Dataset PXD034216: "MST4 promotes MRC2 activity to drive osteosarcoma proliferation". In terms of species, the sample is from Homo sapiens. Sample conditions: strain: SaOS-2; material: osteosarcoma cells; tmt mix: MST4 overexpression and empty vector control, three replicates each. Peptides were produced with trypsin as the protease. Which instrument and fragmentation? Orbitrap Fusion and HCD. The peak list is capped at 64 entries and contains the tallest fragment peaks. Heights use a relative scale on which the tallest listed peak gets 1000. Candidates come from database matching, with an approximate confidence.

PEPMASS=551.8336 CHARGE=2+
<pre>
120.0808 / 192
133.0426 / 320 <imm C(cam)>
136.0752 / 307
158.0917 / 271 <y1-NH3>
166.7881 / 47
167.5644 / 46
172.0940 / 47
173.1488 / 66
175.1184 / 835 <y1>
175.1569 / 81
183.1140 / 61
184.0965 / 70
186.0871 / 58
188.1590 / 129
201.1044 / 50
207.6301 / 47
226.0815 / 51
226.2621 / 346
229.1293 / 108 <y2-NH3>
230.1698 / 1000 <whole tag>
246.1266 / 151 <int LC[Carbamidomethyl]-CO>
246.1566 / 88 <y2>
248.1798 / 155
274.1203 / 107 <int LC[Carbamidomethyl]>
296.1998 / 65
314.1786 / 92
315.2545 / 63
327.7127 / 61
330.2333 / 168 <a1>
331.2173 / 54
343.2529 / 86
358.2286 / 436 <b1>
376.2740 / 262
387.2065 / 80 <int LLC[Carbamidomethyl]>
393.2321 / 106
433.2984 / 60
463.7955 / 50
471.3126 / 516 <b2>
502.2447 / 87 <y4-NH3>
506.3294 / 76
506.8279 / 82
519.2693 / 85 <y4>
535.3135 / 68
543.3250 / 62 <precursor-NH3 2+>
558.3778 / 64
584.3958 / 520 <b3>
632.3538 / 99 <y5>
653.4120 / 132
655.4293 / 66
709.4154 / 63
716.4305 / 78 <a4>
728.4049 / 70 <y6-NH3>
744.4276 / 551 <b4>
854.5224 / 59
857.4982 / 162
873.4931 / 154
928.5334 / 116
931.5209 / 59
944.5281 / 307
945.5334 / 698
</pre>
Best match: [TMT6plex]-QLLC[Carbamidomethyl]IAR, 95%
Chemical formula: C45[13C]4H88N13[15N]O12S
Monoisotopic mass: 1101.6531 Da
Precursor error: -0.4 ppm
Explained intensity: 54%
Cleavages seen: 6 of 6
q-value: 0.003
Neutral mass: 1101.653 Da